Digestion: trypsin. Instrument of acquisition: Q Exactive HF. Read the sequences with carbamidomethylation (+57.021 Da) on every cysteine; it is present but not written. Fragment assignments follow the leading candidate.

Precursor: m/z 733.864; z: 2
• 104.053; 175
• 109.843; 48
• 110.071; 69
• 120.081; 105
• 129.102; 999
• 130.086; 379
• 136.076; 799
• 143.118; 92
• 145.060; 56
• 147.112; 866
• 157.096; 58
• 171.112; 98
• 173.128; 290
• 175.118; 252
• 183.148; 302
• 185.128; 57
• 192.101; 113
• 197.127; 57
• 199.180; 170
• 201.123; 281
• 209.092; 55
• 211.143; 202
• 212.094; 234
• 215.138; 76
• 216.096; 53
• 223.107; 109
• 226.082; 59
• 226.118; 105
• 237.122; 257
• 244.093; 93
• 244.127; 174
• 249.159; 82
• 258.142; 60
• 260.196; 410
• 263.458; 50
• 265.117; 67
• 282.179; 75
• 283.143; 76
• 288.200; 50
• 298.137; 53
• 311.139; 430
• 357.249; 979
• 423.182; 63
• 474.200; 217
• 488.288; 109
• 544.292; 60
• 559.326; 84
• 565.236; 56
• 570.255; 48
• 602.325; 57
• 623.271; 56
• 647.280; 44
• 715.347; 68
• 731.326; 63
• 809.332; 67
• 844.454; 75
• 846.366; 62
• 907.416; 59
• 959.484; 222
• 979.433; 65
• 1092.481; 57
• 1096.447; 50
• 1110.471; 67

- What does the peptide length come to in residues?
  The peptide has 13 residues.

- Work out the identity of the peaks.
    147.11 y1+
  260.20 y2+
  357.25 y3+
  488.29 y4+
  559.33 y5+
  844.45 y8+
  959.48 y9+
  544.29 y10++
  265.12 b2+
  623.27 b5+
  809.33 b7+
  979.43 b9+
  1110.47 b10+
  129.10 y1-H2O+
  130.09 y1-NH3+
  237.12 a2+
  143.12 int VA-CO
  171.11 int VA
  183.15 int PL-CO
  211.14 int PL
  244.13 int DK
  104.05 imm(M)
  136.08 imm(Y)

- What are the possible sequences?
    YTDKDADVAMPLK, 0.99

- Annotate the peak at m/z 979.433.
  The signal at m/z 979.433 is annotated b9+: the first 9 residues (YTDKDADVA), charge 1+.

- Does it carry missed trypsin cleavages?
  n = 1; after K4.

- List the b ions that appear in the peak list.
  b2, b5, b7, b9 and b10.

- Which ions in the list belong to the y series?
  y1, y2, y3, y4, y5, y8, y9 and y10.